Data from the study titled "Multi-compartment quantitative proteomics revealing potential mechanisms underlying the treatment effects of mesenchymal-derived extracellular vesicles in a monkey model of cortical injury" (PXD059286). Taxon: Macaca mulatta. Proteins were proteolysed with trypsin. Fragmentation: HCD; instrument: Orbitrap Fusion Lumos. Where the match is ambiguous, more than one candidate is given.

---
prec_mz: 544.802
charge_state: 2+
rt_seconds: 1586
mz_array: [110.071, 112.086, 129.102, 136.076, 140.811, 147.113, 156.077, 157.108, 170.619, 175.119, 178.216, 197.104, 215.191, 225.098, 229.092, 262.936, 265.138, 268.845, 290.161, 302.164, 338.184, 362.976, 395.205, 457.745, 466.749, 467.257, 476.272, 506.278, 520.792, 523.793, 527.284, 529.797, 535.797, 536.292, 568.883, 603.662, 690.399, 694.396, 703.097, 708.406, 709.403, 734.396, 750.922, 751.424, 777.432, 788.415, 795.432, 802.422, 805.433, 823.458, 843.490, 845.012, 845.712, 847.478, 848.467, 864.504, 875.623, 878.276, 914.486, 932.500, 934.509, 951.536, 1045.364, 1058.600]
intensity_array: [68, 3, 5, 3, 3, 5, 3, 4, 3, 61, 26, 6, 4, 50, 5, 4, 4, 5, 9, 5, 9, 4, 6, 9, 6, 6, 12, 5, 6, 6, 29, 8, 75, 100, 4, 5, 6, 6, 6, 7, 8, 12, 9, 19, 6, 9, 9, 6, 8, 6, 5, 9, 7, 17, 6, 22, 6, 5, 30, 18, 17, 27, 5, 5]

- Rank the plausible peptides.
  HSIGYSIRR
Confidence in the match: 98%

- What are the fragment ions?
  536.292 -> p-NH3++, 535.797 -> p-H2O++, 110.071 -> immonium H, 175.119 -> y1, 225.098 -> b2, 914.486 -> b8, 951.536 -> y8, 864.504 -> y7, 751.424 -> y6, 847.478 -> y7-NH3, 934.509 -> y8-NH3, 734.396 -> y6-NH3, 476.272 -> y8++, 457.745 -> b8++, 338.184 -> b3, 197.104 -> a2, 694.396 -> y5, 395.205 -> b4, 157.108 -> y1-H2O, 112.086 -> immonium R-NH3, 136.076 -> immonium Y

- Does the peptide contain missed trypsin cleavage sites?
  Yes, 1: after R8.